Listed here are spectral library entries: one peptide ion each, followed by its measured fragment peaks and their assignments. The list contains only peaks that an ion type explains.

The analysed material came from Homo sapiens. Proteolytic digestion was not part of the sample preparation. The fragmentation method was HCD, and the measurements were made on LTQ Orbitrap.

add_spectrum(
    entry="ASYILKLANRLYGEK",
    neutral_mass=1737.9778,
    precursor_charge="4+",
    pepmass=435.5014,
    mz=np.array([129.102,130.086,131.081,136.075,147.112,159.076,333.176,475.755,532.298,596.344,652.886,709.427,950.503,1045.579,1063.587]),
    ab=np.array([999,143,139,613,191,117,97,102,248,356,364,131,225,90,293]),
    label=["y1-18","y1-17","a2","Y immonium","y1","b2","y3","y8^2+","y9^2+","y10^2+","y11^2+","y12^2+","y8","y9-18","y9"]
)
Conf.: firm, 99%

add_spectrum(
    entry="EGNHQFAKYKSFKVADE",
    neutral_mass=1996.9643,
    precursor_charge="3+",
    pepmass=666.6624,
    mz=np.array([110.071,130.050,136.075,148.060,187.071,245.075,263.086,292.164,420.161,438.170,462.272,548.219,561.286,566.229,660.655,695.288,713.299,766.323,784.332,795.386,823.923,894.415,923.480,1086.543]),
    ab=np.array([920,327,748,915,417,298,922,446,417,402,565,719,338,501,952,614,447,823,719,999,332,332,563,322]),
    label=["H immonium","y1-18","Y immonium","y1","b2","y2-18","y2","int. KY","b4-18","b4","int. SFKV","b5-18","y5","b5","precursor-18^3+","b6-18","b6","b7-18","b7","y7","b14-18^2+","b8-18","y8","y9"]
)
Conf.: firm, 99%